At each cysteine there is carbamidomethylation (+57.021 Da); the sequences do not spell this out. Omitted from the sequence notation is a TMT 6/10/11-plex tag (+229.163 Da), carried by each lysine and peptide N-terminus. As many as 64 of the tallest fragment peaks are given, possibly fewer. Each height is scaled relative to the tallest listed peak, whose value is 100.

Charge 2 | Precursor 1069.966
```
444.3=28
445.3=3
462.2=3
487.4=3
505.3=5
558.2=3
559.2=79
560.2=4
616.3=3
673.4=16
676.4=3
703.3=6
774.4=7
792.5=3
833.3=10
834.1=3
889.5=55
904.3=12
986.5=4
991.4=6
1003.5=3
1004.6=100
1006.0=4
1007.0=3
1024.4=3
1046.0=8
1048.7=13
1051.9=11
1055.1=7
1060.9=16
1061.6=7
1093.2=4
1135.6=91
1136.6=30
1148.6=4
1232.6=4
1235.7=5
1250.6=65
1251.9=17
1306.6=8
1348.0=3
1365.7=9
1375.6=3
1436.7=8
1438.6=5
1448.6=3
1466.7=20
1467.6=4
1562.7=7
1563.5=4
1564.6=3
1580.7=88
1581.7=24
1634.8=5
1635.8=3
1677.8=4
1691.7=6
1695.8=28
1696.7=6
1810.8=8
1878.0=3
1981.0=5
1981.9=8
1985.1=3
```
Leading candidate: VDDGSADDSGSACPAGWSR
Confidence in the match: 99%
Modified residues: only the fixed ones
Formula: C83[13C]4H132N25[15N]O35S
Calculated mass: 2137.9174 Da
Explained intensity: 86%
Bonds covered: 15 of 18
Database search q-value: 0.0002
Protein: Uncharacterized protein (PAPYR_3501, A0ABQ8UQY1)
Protein positions: 152-170
Precursor neutral mass: 2137.917 Da
Fragment matches: y4 505.3; y6 +PA 673.4; y7 +C 833.3; y9 +SA 991.4; y10 +G 1048.7; y11 +S 1135.6; y12 +D 1250.6; y13 +D 1365.7; y14 +A 1436.7; y16 +GS 1580.7; y17 +D 1695.8; y18 +D 1810.8; b2 +VD 444.3; b3 +D 559.2; b4 +G 616.3; b6 +SA 774.4; b7 +D 889.5; b8 +D 1004.6; b10 +SG 1148.6; b11 +S 1235.7; b12 +A 1306.6; b13 +C 1466.7; b15 +PA 1634.8; b16 +G 1691.7; y12-H2O 1232.6; y16-H2O 1562.7; y17-H2O 1677.8; b8-H2O 986.5; b13-H2O 1448.6; a13 1438.6; parent-H2O²⁺ 1060.9; b2 iso1 445.3; b3 iso1 560.2; y11 iso1 1136.6; b13 iso1 1467.6; y16-H2O iso1 1563.5; y16 iso1 1581.7; b15 iso1 1635.8; y17 iso1 1696.7

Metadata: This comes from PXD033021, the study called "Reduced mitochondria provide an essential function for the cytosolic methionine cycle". Species of origin: Paratrimastix pyriformis. The sample: material: cells; tmt channels: differential centrifugation subcellular fractions (LOPIT). Proteins were proteolysed with trypsin. How were the spectra acquired? On Orbitrap Fusion, using CID. Fragment m/z values are accurate only to about 0.5.